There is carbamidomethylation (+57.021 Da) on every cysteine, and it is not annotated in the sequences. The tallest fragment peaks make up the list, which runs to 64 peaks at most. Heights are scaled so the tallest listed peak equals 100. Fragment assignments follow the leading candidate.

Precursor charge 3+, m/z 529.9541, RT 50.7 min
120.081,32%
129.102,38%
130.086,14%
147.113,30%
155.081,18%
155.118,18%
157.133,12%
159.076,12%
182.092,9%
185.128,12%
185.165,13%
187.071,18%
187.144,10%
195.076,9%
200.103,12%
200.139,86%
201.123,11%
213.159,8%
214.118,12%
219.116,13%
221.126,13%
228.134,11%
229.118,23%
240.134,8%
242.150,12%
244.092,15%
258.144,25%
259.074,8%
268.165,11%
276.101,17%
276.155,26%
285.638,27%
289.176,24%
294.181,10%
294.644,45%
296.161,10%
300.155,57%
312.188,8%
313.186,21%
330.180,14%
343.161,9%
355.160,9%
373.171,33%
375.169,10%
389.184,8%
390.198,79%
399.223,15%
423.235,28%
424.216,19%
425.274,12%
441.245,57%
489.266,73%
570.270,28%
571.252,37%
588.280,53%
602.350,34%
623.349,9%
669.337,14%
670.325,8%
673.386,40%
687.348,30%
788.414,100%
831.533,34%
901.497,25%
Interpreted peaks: y1-H2O (129.102); y1-NH3 (130.086); y1 (147.113); int(AI-CO) (157.133); int(DA-CO) (159.076); b2-H2O (182.092); int(AI) (185.128); int(VL-CO) (185.165); int(DA) (187.071); b2 (200.103); int(LD-CO) (201.123); int(VL) (213.159); int(VN) (214.118); int(LD) (229.118); int(IQ) (242.150); int(NE) (244.092); y2-H2O (258.144); int(QM(+15.99)) (276.101); y2 (276.155); b3-NH3 (296.161); int(LDA) (300.155); b3 (313.186); int(VNE) (343.161); y3-NH3 (373.171); int(QM(+15.99)V) (375.169); int(IQM(+15.99)) (389.184); y3 (390.198); int(VLDA) (399.223); b4-H2O (423.235); b4-NH3 (424.216); b4 (441.245); y4 (489.266); b5-H2O (570.270); b5-NH3 (571.252); b5 (588.280); y5 (602.350); b6-CH4SO (623.349); b6-H2O (669.337); b6-NH3 (670.325); y6 (673.386); b6 (687.348); y7 (788.414); y8 (901.497)
Peptide: QAIQM(+15.99)VLDALVNEK
ID confidence: 0.99
Modified residues: oxidation on M5
Molecular formula: C68H118N18O23S
Calculated monoisotopic mass: 1586.8338 Da
Mass error: +4.2 ppm
Explained intensity: 73%
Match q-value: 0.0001
Protein's organism: Roseburia intestinalis
Observed mass: 1586.840 Da

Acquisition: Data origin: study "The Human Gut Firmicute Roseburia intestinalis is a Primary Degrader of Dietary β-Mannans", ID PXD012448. Sample source (organism): Roseburia intestinalis L1-82. The digestion used trypsin. Instrument used: Q Exactive. Fragmentation used: HCD.